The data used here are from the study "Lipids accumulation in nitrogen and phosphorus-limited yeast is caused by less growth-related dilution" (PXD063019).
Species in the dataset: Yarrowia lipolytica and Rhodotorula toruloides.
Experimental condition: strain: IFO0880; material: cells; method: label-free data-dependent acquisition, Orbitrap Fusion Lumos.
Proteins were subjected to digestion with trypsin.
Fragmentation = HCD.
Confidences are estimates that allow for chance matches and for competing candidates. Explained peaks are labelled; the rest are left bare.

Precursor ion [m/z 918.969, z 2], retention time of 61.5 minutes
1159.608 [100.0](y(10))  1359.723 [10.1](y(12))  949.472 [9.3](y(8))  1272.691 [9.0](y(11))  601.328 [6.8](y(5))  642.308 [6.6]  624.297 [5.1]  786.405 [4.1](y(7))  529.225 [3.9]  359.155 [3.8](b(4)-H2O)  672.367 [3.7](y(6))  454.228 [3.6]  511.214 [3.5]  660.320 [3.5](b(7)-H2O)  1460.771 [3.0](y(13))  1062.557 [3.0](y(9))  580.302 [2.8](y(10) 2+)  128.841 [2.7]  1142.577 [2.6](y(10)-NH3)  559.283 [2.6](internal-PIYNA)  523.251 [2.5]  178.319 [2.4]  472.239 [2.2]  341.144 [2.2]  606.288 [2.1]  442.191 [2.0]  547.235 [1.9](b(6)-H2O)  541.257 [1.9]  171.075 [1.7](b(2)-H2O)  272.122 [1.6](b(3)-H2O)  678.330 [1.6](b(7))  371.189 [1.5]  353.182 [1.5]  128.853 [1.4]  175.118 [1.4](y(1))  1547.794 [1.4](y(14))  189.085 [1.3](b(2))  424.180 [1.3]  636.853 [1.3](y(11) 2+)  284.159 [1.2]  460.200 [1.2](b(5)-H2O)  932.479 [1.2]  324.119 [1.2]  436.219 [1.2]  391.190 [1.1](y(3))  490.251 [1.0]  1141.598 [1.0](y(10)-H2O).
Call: TSTSTSLPIYNAPLSER
Reliability: 99%
Modifications: none; Explained intensity: 77%; Bond coverage: 13 of 16; Observed mass: 1835.923 Da; Stretches of unproven order: T1-S2, P13-L14, S15-E16